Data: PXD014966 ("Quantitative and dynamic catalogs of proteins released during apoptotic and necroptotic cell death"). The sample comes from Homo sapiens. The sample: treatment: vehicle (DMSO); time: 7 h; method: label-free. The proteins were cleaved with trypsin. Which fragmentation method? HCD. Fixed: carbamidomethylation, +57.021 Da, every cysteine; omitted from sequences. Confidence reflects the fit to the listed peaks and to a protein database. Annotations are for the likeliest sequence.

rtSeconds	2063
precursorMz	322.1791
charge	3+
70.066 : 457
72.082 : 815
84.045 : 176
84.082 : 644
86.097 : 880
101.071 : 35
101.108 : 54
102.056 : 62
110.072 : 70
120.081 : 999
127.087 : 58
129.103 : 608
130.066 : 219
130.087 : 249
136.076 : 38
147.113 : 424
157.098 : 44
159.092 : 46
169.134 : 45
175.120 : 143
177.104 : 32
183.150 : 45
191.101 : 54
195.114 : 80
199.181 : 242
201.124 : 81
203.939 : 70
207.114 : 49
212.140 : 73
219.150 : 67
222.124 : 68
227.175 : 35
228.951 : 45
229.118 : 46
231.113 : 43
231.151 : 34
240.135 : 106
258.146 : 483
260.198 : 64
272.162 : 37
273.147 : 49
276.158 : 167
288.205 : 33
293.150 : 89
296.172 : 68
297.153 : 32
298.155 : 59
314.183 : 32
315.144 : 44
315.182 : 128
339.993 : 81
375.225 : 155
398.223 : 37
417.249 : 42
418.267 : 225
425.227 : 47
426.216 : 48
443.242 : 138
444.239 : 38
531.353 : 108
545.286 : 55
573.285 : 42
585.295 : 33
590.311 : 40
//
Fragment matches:
immonium V 72.082
immonium E-H2O 84.045
immonium K-NH3 84.082
immonium Q 101.071
a1 101.108
immonium E 102.056
immonium F 120.081
y1-H2O 129.103
y1-NH3 130.087
y1 147.113
immonium W 159.092
VE-CO internal 201.124
b3++ 222.124
VE internal 229.118
y2-H2O 258.146
y2 276.158
b2-NH3 298.155
WQ internal 315.144
b2 315.182
y3 375.225
b3-H2O 425.227
b3-NH3 426.216
b3 443.242
b4-NH3 573.285
b4 590.311
Putative peptide: KWQFVEK
P(correct): 99%
Also possible: none in contention
Mods: none
Chemical formula: C47H69N11O11
Theoretical neutral mass: 963.5178 Da
Mass error: -2.4 ppm
Cleavages seen: 5 of 6
Source protein: Ribonuclease H2 subunit A (RNASEH2A, O75792)
Location: 192-198
Species: Homo sapiens
Neutral mass: 963.515 Da